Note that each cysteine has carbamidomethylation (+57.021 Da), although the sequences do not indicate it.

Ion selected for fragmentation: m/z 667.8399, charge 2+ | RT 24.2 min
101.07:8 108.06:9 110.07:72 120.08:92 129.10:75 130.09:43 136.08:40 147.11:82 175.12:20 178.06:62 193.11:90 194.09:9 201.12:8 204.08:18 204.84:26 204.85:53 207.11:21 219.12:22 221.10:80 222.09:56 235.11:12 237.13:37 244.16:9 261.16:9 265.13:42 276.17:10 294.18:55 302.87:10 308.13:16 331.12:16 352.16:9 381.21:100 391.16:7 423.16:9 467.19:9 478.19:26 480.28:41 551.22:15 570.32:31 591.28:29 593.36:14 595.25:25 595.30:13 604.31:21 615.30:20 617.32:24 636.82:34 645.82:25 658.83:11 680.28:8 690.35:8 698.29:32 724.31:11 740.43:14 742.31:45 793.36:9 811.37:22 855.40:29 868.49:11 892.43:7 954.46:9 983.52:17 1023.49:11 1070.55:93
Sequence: (+26.02)-THSDQFLVSFK (80%)
Neutral mass: 1333.665 Da
Fragment matches: imm. Q = 101.07; imm. H = 110.07; imm. F = 120.08; y1-H2O = 129.10; y1-NH3 = 130.09; y1 = 147.11; int. SF-CO = 207.11; int. SF = 235.11; a2 = 237.13; int. FL = 261.16; b2 = 265.13; y2-H2O = 276.17; y2 = 294.18; int. SDQ = 331.12; b3 = 352.16; y3 = 381.21; int. DQF = 391.16; b4 = 467.19; int. SDQF = 478.19; y4 = 480.28; y5 = 593.36; b5 = 595.25; y10-H2O²⁺ = 595.30; y10²⁺ = 604.31; prec-H2O²⁺ = 658.83; b6-H2O = 724.31; y6 = 740.43; b6 = 742.31; b7 = 855.40; y7 = 868.49; b8 = 954.46; y8 = 983.52; b9-H2O = 1023.49; y9 = 1070.55

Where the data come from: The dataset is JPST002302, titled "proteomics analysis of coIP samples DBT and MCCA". The sample was taken from Mus musculus. Sample conditions: genotype: wild type; treatment: anti-MCCA antibody pull-down. The protein sample was treated with trypsin for digestion. Instrument: Q Exactive (fragmentation by HCD).